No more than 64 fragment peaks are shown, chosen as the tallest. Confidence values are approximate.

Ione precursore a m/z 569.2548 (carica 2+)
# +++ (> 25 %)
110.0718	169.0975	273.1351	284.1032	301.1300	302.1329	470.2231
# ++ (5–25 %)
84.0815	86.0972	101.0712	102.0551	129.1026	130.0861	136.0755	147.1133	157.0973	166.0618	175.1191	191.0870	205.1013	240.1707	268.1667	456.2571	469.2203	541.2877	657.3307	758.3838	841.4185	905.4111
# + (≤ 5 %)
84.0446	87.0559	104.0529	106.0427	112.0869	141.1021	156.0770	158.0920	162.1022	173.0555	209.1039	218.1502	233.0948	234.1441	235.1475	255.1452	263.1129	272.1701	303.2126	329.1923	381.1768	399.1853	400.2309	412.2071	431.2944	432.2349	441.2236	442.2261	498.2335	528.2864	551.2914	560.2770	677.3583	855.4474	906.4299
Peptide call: TMM[+15.9949]TEQAGPR
Conf.: 90%
Mods: oxidation on M3; Molecular formula: C44H76N14O17S2; Theoretical neutral mass: 1136.4954 Da; Precursor mass error: -0.3 ppm; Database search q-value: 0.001; From protein: F420-dependent glucose-6-phosphate dehydrogenase (fgd2, A0ABY3YS27); Position in protein: 7-16; Taxon: Streptomyces rimosus; Precursor neutral mass: 1136.495 Da; Termini: one end was not made by the enzyme; Order not fixed by the main ion series: T1-M2
Matched peaks: 84.0446 [imm E-18], 101.0712 [imm Q], 102.0551 [imm E], 104.0529 [imm M], 112.0869 [imm R-17], 158.0920 [y1-17], 175.1191 [y1], 205.1013 [a2], 233.0948 [b2], 255.1452 [y2-17], 272.1701 [y2], 329.1923 [y3], 400.2309 [y4], 528.2864 [y5], 657.3307 [y6], 758.3838 [y7], 841.4185 [y8-64], 905.4111 [y8]

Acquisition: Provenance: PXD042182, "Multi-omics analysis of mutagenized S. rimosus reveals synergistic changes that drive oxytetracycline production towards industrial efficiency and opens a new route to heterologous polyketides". Source species: Streptomyces rimosus subsp. rimosus. Recorded for this sample: material: cells. The proteins underwent trypsin digestion. Instrument for these spectra: Q Exactive HF. Multiply charged fragments may be listed at their singly charged m/z, since the data were charge-deconvoluted.